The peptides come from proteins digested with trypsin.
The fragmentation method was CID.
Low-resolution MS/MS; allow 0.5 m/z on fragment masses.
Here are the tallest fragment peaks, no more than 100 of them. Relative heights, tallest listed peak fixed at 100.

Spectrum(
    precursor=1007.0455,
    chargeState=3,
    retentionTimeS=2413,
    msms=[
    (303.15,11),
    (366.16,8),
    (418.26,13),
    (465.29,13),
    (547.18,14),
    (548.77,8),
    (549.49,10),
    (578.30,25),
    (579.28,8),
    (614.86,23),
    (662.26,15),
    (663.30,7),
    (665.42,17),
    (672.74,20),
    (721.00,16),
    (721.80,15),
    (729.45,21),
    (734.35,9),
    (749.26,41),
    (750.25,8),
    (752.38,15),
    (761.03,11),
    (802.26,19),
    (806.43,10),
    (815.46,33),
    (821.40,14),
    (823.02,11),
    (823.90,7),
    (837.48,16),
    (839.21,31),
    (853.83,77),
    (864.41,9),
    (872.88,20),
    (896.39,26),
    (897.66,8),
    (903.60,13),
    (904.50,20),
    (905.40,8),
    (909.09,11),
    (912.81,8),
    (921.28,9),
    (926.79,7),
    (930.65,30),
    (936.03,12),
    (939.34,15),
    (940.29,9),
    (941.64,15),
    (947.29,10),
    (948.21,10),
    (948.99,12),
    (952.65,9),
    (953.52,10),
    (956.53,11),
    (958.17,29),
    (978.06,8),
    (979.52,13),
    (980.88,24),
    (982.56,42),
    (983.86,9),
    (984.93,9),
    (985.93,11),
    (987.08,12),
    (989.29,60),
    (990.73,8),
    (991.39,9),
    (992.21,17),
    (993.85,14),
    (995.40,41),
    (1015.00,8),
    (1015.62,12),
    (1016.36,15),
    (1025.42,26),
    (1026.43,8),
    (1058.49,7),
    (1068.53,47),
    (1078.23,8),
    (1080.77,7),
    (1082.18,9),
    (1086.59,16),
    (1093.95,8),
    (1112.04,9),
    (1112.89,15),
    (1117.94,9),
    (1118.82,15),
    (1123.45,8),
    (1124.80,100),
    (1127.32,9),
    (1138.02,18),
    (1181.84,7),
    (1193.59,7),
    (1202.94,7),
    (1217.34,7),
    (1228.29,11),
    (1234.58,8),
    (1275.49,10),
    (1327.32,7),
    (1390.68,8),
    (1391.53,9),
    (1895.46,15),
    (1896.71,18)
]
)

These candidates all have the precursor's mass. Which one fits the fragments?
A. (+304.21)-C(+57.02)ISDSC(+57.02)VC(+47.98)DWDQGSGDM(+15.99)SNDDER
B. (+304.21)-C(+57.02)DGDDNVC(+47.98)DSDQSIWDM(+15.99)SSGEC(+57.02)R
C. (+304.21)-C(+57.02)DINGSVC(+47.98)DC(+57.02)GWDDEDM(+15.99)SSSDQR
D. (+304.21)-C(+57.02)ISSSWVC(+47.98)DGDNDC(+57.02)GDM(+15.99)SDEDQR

Option D: (+304.21)-C(+57.02)ISSSWVC(+47.98)DGDNDC(+57.02)GDM(+15.99)SDEDQR.

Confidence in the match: high
Annotation:
* 303.15 = y2
* 418.26 = y3
* 547.18 = y4
* 662.26 = y5
* 749.26 = y6
* 896.39 = y7
* 1068.53 = y9
* 1228.29 = y10
* 614.86 = y10++
* 729.45 = y12++
* 815.46 = y14++
* 872.88 = y15++
* 1895.46 = y16
* 465.29 = b1
* 578.30 = b2
* 665.42 = b3
* 752.38 = b4
* 1025.42 = b6
* 1124.80 = b7
* 1275.49 = b8
* 1390.68 = b9
* 806.43 = y14-H2O++
* 734.35 = b4-H2O
* 821.40 = b5-H2O
* 839.21 = b12++ or b5
* 989.29 = y17-H2O++ or y17-NH3++
* 579.28 = b2 isotope
* 663.30 = y5 isotope
* 750.25 = y6 isotope
* 1026.43 = b6 isotope
* 1391.53 = b9 isotope